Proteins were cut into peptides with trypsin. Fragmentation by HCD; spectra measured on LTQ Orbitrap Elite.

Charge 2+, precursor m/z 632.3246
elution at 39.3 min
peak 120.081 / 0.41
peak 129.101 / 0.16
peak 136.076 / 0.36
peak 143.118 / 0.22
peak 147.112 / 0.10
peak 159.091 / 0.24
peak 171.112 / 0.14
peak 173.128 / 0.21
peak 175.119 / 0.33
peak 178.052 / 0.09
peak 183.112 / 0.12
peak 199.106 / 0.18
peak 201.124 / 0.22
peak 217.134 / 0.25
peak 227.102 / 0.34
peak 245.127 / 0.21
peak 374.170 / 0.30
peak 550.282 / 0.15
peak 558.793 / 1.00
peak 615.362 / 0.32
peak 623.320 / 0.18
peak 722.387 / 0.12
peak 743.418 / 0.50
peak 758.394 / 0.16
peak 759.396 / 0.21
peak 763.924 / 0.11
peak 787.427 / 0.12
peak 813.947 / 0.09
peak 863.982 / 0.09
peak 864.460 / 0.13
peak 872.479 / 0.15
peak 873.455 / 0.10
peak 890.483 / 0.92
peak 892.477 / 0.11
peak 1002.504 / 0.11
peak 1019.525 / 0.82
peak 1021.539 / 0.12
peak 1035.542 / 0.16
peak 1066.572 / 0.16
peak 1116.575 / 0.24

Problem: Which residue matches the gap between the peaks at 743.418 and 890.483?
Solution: Gap 147.065: phenylalanine (F), residue mass 147.068.

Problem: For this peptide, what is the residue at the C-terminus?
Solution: Residue: arginine (R).

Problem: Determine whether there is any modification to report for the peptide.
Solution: Modifications to report: none.

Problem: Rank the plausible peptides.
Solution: FPEFQNNLVR (secure)

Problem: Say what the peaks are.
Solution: immonium F 120.081 | y1 175.119 | internal PE-CO 199.106 | a2 217.134 | internal PE 227.102 | b2 245.127 | b3 374.170 | y9-NH3++ 550.282 | y9++ 558.793 | y5 615.362 | precursor-H2O++ 623.320 | y6 743.418 | y7-NH3 873.455 | y7 890.483 | y8-NH3 1002.504 | y8 1019.525 | y9 1116.575

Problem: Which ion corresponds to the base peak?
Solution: Peak m/z 558.793 -> y9++: the last 9 residues (PEFQNNLVR), charge 2+.

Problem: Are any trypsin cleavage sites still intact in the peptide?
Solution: None were missed.

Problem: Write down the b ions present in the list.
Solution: b2 and b3.